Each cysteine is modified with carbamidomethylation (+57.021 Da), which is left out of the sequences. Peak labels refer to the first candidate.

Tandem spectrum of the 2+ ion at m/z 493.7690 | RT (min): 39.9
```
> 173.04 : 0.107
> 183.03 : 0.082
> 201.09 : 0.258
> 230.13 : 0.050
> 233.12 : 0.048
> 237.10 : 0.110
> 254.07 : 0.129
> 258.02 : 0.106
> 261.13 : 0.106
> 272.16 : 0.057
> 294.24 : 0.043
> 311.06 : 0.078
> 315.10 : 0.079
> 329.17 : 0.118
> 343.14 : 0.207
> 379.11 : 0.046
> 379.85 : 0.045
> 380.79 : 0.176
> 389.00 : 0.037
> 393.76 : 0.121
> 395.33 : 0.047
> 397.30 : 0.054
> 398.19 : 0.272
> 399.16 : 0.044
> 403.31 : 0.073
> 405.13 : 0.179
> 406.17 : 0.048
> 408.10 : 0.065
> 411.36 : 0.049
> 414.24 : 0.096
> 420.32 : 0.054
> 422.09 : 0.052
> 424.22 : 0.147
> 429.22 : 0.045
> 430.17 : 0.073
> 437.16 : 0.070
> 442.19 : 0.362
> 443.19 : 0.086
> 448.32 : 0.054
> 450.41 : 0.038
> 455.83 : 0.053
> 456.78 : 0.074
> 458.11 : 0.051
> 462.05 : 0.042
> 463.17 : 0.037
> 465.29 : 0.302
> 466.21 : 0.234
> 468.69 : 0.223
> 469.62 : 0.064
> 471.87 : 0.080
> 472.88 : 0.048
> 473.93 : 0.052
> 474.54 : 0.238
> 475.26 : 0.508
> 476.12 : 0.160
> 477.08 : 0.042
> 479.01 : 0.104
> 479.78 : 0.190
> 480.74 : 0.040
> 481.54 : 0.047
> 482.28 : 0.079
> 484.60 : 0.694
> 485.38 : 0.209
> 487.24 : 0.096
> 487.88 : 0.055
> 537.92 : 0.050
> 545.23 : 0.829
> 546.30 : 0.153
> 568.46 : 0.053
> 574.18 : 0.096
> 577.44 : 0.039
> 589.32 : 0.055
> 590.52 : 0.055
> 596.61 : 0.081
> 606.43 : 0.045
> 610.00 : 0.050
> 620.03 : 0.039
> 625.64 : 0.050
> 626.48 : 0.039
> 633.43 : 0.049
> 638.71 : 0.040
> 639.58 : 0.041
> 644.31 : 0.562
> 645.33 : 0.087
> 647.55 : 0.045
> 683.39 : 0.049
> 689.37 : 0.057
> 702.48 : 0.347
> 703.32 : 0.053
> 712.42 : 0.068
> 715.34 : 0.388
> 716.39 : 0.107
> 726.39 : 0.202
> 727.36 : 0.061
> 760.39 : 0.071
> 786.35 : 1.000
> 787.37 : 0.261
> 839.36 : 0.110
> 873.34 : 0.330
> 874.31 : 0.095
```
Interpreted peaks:
m/z 173.04: a2
m/z 183.03: b2-H2O
m/z 201.09: b2
m/z 254.07: b3-H2O
m/z 261.13: y2
m/z 272.16: b3
m/z 343.14: b4
m/z 393.76: y7 2+
m/z 398.19: y3
m/z 399.16: y3 13C
m/z 414.24: a5
m/z 424.22: b5-H2O
m/z 442.19: b5
m/z 443.19: b5 13C
m/z 484.60: precursor-H2O 2+
m/z 545.23: y4
m/z 546.30: y4 13C
m/z 589.32: b6
m/z 644.31: y5
m/z 645.33: y5 13C
m/z 715.34: y6
m/z 716.39: y6 13C
m/z 726.39: b7
m/z 727.36: b7 13C
m/z 786.35: y7
m/z 787.37: y7 13C
m/z 839.36: b8
m/z 873.34: y8
m/z 874.31: y8 13C
Peptide: ISAAVFHLE 99%
Elemental formula: C46H71N11O13
Calculated monoisotopic mass: 985.5233 Da
Precursor mass error: +0.2 ppm
Explained intensity: 53%
Cleavages seen: 8 of 8
Specificity: one end was not made by the enzyme
Order taken from the database: none

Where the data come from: Sample details: run type: standard; material: synthetic tryptic peptide pool. Fragmentation by CID; spectra measured on Orbitrap Fusion ETD. Fragment m/z values are accurate only to about 0.5. Origin: chemical peptide synthesis.